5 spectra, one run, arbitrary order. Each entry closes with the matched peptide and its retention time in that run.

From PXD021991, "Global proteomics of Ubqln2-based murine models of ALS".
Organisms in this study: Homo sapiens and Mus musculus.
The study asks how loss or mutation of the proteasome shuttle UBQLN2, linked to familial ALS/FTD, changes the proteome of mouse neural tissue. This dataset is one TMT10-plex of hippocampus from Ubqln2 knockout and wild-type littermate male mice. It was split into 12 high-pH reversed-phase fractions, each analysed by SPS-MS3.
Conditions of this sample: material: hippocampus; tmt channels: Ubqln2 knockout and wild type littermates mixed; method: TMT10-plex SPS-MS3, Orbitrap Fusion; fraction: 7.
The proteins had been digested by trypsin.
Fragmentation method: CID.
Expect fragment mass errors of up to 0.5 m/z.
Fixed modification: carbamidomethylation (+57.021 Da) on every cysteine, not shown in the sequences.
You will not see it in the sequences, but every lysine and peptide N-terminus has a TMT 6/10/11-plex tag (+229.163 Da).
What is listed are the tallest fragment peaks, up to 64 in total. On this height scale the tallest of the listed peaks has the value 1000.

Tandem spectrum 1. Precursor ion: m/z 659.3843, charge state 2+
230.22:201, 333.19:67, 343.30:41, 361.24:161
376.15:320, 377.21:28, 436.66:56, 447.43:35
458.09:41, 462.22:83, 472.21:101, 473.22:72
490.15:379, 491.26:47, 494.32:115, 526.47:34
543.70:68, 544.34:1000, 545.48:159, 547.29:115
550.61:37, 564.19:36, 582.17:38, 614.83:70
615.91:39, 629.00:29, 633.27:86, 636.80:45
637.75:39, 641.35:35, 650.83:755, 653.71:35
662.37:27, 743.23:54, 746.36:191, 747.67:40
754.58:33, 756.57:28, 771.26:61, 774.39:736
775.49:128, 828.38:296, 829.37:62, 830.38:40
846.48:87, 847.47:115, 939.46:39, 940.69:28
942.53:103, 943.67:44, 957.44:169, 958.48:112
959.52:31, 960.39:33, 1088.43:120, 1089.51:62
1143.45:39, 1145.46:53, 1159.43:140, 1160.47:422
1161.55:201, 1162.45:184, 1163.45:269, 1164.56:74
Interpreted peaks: 376.15 -> y1, 447.43 -> y2, 544.34 -> y3, 828.38 -> y6, 957.44 -> y7, 361.24 -> b1, 490.15 -> b2, 547.29 -> b3, 774.39 -> b5, 942.53 -> b7, 526.47 -> y3-18, 754.58 -> y5-17, 939.46 -> y7-18, 472.21 -> b2-18, 333.19 -> a1, 462.22 -> a2, 633.27 -> a4, 746.36 -> a5, 650.83 -> precursor-18^2+, 377.21 -> y1 iso1, 491.26 -> b2 iso1, 545.48 -> y3 iso1, 775.49 -> b5 iso1, 829.37 -> y6 iso1, 943.67 -> b7 iso1, 958.48 -> y7 iso1
First choice: MEGNLPAK
Reliability: very strong
RT (min): 66.2

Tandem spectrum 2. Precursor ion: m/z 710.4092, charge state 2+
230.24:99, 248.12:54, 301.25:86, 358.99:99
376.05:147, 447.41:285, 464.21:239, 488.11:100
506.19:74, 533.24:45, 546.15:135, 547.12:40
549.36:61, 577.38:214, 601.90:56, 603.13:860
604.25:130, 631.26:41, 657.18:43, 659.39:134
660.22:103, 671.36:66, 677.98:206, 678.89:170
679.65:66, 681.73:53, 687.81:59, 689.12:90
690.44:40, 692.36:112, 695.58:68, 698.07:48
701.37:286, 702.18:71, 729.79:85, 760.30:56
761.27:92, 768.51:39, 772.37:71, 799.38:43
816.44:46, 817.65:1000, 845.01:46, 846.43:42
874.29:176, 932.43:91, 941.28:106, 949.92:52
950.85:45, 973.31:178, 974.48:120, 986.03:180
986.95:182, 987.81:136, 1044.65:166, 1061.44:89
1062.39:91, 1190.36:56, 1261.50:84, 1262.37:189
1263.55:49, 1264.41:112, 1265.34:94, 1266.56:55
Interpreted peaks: 376.05 -> y1, 447.41 -> y2, 546.15 -> y3, 659.39 -> y4, 760.30 -> y5, 817.65 -> y6, 932.43 -> y7, 1061.44 -> y8, 358.99 -> b1, 488.11 -> b2, 603.13 -> b3, 761.27 -> b5, 874.29 -> b6, 973.31 -> b7, 799.38 -> y6-18, 701.37 -> precursor-18^2+, 547.12 -> y3 iso1, 604.25 -> b3 iso1, 974.48 -> b7 iso1
First choice: EEDGTLVAK
Reliability: very strong
RT (min): 56.5

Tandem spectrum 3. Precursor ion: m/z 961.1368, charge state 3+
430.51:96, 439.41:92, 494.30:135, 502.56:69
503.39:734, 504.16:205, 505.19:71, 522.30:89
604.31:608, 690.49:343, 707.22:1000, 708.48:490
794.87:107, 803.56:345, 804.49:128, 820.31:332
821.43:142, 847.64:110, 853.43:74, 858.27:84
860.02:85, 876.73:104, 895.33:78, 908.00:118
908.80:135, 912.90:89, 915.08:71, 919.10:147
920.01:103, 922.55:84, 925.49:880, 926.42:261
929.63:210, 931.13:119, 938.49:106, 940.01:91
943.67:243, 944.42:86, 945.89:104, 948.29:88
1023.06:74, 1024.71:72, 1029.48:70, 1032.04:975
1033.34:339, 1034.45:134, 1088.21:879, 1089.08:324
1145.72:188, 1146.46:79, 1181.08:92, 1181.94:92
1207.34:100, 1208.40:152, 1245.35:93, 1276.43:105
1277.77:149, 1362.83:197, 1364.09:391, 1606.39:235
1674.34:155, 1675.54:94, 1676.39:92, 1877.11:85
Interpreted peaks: 1207.34 -> y8, 604.31 -> y8^2+, 690.49 -> y10^2+, 803.56 -> y12^2+, 860.02 -> y13^2+, 925.49 -> y14^2+, 1088.21 -> y17^2+, 1181.08 -> y19^2+, 707.22 -> b4, 820.31 -> b5, 1276.43 -> b9, 858.27 -> y5-18, 1023.06 -> y16-17^2+, 929.63 -> b15-18^2+, 503.39 -> y11^3+ or y6^2+, 1145.72 -> b18^2+ or y18^2+, 821.43 -> b5 iso1
First choice: YQADIPDMLPEGDSDEREQSK
Reliability: very strong
RT (min): 115.1

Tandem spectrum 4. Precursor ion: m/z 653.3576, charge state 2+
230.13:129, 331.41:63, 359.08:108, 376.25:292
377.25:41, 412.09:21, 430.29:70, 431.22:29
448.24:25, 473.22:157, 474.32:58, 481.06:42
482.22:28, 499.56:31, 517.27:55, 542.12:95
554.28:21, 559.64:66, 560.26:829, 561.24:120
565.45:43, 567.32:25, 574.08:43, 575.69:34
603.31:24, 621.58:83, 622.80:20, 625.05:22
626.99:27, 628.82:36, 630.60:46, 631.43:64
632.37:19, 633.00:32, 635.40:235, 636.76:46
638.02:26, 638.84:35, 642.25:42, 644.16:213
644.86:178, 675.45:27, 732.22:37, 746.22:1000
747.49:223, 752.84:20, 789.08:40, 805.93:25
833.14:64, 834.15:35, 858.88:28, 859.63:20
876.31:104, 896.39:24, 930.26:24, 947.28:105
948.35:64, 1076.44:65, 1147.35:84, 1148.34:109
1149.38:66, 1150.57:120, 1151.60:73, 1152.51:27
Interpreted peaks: 376.25 -> y1, 473.22 -> y2, 560.26 -> y3, 732.22 -> y5, 876.31 -> y7, 947.28 -> y8, 359.08 -> b1, 517.27 -> b3, 574.08 -> b4, 746.22 -> b6, 833.14 -> b7, 412.09 -> b2-18, 644.16 -> precursor-18^2+, 377.25 -> y1 iso1, 561.24 -> y3 iso1, 834.15 -> b7 iso1, 948.35 -> y8 iso1
First choice: EASGGDSPK
Reliability: very strong
RT (min): 12.9

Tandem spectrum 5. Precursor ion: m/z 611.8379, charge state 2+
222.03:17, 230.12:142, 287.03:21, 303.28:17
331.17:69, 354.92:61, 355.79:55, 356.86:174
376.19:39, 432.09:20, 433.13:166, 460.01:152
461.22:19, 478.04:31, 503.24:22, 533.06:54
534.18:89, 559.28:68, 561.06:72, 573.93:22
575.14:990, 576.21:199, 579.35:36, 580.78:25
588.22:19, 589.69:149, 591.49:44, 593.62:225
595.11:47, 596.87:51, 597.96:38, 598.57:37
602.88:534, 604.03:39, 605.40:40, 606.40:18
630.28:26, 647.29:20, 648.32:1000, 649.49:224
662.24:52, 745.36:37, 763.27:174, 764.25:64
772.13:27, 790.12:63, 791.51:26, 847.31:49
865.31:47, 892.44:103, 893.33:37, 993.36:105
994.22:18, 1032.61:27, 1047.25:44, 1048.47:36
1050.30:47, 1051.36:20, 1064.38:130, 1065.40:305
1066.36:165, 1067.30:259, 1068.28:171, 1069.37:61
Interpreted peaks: 376.19 -> y1, 433.13 -> y2, 561.06 -> y3, 648.32 -> y4, 763.27 -> y5, 892.44 -> y6, 331.17 -> b1, 460.01 -> b2, 575.14 -> b3, 662.24 -> b4, 790.12 -> b5, 847.31 -> b6, 630.28 -> y4-18, 745.36 -> y5-18, 772.13 -> b5-18, 432.09 -> a2, 602.88 -> precursor-18^2+, 576.21 -> b3 iso1, 649.49 -> y4 iso1, 764.25 -> y5 iso1, 893.33 -> y6 iso1
First choice: TEDSQGK
Reliability: very strong
RT (min): 8.7